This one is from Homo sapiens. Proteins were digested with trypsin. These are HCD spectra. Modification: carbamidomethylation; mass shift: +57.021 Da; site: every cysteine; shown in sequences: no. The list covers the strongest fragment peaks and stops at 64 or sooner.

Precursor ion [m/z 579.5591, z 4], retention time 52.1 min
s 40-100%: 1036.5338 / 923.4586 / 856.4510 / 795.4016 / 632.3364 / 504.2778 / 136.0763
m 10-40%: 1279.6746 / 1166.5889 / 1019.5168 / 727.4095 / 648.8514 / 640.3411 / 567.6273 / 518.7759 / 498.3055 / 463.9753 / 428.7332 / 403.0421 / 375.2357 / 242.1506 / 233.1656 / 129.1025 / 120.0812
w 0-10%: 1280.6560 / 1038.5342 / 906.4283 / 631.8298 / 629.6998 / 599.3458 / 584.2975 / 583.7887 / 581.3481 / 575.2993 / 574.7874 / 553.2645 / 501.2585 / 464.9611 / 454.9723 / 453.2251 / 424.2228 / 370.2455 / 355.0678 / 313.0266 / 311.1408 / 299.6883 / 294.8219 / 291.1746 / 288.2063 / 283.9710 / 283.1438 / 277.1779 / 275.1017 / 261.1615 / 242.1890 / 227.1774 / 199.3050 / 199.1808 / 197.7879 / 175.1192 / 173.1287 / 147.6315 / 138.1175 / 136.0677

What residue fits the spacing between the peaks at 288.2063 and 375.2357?
They sit 87.0294 apart, and that matches serine (S) (residue mass 87.0320).

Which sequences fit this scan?
KLQQTQEYFIIQYQESLR
Confidence: confident

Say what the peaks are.
* 175.1192 = y1
* 288.2063 = y2
* 375.2357 = y3
* 504.2778 = y4
* 632.3364 = y5
* 795.4016 = y6
* 923.4586 = y7
* 1036.5338 = y8
* 518.7759 = y8 2+
* 648.8514 = y10 2+
* 242.1890 = b2
* 370.2455 = b3
* 498.3055 = b4
* 599.3458 = b5
* 727.4095 = b6
* 856.4510 = b7
* 428.7332 = b7 2+
* 1019.5168 = b8
* 1166.5889 = b9
* 583.7887 = b9 2+
* 1279.6746 = b10
* 640.3411 = b10 2+
* 906.4283 = y7-NH3
* 453.2251 = y7-H2O 2+
* 581.3481 = b5-H2O
* 291.1746 = b5-H2O 2+
* 501.2585 = b8-H2O 2+
* 574.7874 = b9-H2O 2+
* 631.8298 = b10-NH3 2+
* 575.2993 = parent-NH3 4+
* 199.1808 = internal II-CO
* 227.1774 = internal II
* 233.1656 = internal FI-CO
* 242.1506 = internal LQ
* 261.1615 = internal FI
* 283.1438 = internal YF-CO
* 311.1408 = internal YF
* 424.2228 = internal YFI
* 553.2645 = internal EYFI
* 120.0812 = imm F
* 136.0763 = imm Y

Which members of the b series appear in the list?
b2, b3, b4, b5, b6, b7, b8, b9 and b10.

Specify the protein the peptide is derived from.
Signal transducer and activator of transcription 5A (STAT5A, P42229), residues 164 to 181; number of other genes with the same peptide: 1.

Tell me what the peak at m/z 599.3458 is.
You are looking at b5 at m/z 599.3458, which corresponds to the first 5 residues (KLQQT), charge 1+.